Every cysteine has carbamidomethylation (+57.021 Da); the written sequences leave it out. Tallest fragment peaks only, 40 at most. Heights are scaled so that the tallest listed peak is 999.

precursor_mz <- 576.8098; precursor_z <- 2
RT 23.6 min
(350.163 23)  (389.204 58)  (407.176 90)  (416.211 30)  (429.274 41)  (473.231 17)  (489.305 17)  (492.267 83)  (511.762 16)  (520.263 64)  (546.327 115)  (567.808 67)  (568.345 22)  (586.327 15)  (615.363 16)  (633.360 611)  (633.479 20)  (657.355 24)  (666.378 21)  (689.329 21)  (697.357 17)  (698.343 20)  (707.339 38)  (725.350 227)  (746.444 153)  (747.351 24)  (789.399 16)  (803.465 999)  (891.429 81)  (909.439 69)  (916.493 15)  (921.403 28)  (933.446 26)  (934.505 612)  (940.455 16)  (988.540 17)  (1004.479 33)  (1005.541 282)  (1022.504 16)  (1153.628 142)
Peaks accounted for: b3 at 407.176, b7-NH3^2 at 416.211, a4 at 492.267, b4 at 520.263, y5 at 546.327, precursor-H2O^2 at 567.808, y6 at 633.360, y7 at 746.444
Best match: KMM[Oxidation]LSQIASK (confidence 0.60) / KM[Oxidation]MLSQIASK (confidence 0.30)
The site of the modification is ambiguous.

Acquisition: The protein sample was treated with trypsin for digestion. The spectra were recorded on timsTOF Pro.